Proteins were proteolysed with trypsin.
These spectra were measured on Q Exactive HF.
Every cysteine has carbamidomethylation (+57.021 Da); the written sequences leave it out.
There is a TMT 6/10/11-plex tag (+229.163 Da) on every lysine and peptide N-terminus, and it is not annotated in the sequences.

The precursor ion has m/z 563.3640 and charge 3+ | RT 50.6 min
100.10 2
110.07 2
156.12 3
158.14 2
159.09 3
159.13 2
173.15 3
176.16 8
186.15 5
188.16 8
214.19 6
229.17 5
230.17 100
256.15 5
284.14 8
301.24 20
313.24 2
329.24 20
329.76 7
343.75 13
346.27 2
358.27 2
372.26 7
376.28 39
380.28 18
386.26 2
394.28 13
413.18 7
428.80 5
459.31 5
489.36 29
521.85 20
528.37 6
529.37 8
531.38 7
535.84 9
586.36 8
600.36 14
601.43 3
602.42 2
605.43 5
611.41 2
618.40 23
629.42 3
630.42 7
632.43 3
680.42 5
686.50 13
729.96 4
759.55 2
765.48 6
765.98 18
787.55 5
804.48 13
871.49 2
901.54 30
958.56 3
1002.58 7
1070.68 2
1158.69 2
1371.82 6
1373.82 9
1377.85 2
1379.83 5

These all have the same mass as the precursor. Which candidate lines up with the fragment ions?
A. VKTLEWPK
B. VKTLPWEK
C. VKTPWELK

C.

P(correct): 99%
Peak assignments:
tag ion: 230.17
y_1: 376.28
y_5: 901.54
y_2: 489.36
y_3: 618.40
a_1: 301.24
b_1: 329.24
b_6^2: 600.36
b_2^2: 343.75
b_3^2: 394.28
y_4: 804.48
b_2: 686.50
b_5^2: 535.84
int. PW: 284.14
int. PWE: 413.18
y_6: 1002.58
y_7^2: 680.42
b_3: 787.55
int. PW-CO: 256.15
int. KT: 459.31
imm W: 159.09
a_3: 759.55
b_5: 1070.68
y_1-H2O: 358.27